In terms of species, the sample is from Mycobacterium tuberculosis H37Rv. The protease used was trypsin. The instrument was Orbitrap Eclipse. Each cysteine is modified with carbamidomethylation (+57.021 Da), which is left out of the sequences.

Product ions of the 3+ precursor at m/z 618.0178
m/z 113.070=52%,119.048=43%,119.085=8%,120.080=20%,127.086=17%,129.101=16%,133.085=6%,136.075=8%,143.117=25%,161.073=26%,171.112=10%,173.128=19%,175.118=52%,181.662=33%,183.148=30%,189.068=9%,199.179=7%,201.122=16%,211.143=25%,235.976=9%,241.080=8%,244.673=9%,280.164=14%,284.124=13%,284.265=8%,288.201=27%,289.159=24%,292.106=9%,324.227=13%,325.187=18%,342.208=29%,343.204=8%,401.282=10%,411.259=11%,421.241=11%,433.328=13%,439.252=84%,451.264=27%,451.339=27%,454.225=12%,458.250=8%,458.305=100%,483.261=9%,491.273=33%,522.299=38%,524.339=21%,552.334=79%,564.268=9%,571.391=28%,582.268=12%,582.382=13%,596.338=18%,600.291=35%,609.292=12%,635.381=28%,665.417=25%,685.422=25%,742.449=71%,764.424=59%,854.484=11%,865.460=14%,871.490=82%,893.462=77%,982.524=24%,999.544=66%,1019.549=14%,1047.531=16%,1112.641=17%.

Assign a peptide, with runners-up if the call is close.
GMPLLDLIQEGNLGLIR (confidence 99%)

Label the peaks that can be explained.
y1 175.118; y2 288.201; y3 401.282; y4 458.305; y5 571.391; y6 685.422; y7 742.449; y8 871.490; y9 999.544; y10 1112.641; b2 189.068; y8-NH3 854.484; y9-NH3 982.524; y9-H2O^2 491.273; b6-H2O 609.292; a2 161.073; int(PLL) 324.227; int(PLLD) 439.252; int(PLLDL) 552.334; int(PLLDLI) 665.417